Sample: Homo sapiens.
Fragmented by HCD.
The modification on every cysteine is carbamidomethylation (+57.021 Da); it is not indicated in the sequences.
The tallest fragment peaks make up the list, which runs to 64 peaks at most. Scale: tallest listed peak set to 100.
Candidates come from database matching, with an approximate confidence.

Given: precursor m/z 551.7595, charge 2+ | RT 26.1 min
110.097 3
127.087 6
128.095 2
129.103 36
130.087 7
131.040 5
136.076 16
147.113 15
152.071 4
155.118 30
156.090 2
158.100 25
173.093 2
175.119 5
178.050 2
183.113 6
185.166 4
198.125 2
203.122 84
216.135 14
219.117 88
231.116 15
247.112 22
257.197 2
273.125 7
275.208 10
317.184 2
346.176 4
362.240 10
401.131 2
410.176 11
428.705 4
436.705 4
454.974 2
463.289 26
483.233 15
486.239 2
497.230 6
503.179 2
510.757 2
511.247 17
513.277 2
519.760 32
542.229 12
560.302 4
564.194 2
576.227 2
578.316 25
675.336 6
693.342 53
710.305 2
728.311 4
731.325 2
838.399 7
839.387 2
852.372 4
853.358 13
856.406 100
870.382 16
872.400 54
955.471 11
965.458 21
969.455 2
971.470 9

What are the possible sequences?
M[+15.9949]VYDDTSKK, probability 0.99

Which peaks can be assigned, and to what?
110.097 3 n/a
127.087 6 n/a
128.095 2 n/a
129.103 36 y1-18
130.087 7 y1-17
131.040 5 n/a
136.076 16 imm Y
147.113 15 y1
152.071 4 n/a
155.118 30 n/a
156.090 2 n/a
158.100 25 n/a
173.093 2 n/a
175.119 5 n/a
178.050 2 n/a
183.113 6 b2-64
185.166 4 n/a
198.125 2 internal SK-18
203.122 84 n/a
216.135 14 internal SK
219.117 88 a2
231.116 15 n/a
247.112 22 b2
257.197 2 y2-18
273.125 7 n/a
275.208 10 y2
317.184 2 internal TSK
346.176 4 b3-64
362.240 10 y3
401.131 2 n/a
410.176 11 b3
428.705 4 y7^2+
436.705 4 n/a
454.974 2 n/a
463.289 26 y4
483.233 15 n/a
486.239 2 n/a
497.230 6 n/a
503.179 2 n/a
510.757 2 n/a
511.247 17 n/a
513.277 2 n/a
519.760 32 parent-64^2+
542.229 12 n/a
560.302 4 y5-18
564.194 2 n/a
576.227 2 b5-64
578.316 25 y5
675.336 6 y6-18
693.342 53 y6
710.305 2 n/a
728.311 4 n/a
731.325 2 n/a
838.399 7 y7-18
839.387 2 y7-17
852.372 4 n/a
853.358 13 n/a
856.406 100 y7
870.382 16 n/a
872.400 54 n/a
955.471 11 y8
965.458 21 n/a
969.455 2 n/a
971.470 9 n/a

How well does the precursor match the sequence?
Referenced to the computed m/z of 551.7579, the error is +2.9 ppm.